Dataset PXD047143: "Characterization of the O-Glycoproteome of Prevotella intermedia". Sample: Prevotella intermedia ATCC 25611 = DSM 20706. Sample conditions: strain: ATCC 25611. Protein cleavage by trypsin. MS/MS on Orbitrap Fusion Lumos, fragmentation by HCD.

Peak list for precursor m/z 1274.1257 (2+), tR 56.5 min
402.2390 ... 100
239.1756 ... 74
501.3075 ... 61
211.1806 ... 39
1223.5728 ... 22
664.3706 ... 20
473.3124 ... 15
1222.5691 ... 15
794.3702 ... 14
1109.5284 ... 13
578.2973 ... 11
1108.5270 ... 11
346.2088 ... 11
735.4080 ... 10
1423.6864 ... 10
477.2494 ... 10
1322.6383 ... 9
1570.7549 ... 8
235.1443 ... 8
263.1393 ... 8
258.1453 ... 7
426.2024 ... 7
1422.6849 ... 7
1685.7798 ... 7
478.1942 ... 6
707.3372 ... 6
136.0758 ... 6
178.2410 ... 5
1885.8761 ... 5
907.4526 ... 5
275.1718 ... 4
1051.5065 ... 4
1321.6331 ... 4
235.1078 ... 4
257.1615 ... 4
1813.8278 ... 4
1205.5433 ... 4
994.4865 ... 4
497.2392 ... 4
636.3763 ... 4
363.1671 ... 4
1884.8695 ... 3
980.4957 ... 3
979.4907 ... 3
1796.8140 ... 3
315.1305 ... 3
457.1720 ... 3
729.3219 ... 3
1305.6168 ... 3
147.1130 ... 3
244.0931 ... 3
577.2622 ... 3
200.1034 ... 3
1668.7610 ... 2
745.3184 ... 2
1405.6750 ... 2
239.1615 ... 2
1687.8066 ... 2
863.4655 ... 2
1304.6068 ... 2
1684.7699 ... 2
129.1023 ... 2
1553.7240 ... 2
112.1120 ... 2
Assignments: 402.2390 b3 | 239.1756 b2 | 501.3075 b4 | 211.1806 a2 | 1223.5728 y12 iso1 | 664.3706 b5 | 473.3124 a4 | 1222.5691 y12 | 794.3702 y7 | 1109.5284 y11 iso1 | 578.2973 y5 | 1108.5270 y11 | 346.2088 y3 | 735.4080 b6 | 1423.6864 y14 iso1 | 477.2494 y4 | 235.1443 internal VY-CO | 263.1393 internal VY | 258.1453 y2-NH3 | 426.2024 internal YVY | 1422.6849 y14 | 478.1942 internal YAQD | 707.3372 y6 | 136.0758 imm(Y) | 907.4526 y8 | 275.1718 y2 | 1051.5065 y10 | 1321.6331 y13 | 235.1078 internal YA | 257.1615 y2-H2O | 1205.5433 y12-NH3 | 994.4865 y9 | 497.2392 internal YVYA | 636.3763 a5 | 363.1671 internal YAQ | 315.1305 internal AQD | 1305.6168 y13-NH3 iso1 | 147.1130 y1 | 244.0931 internal QD | 200.1034 internal AQ | 1405.6750 y14-NH3 | 863.4655 b7 | 1304.6068 y13-NH3 | 1684.7699 y16 | 129.1023 y1-H2O | 112.1120 a1
Ranking:
1. [+26.0157]-LVYVYAQDFTVNGGSLSETMAQK, probability 0.90
Precursor error: +0.2 ppm | Cleavages seen: 20 of 22 | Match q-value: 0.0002 | Neutral mass: 2546.237 Da | Order not fixed by the main ion series: L1-V2, D8-F9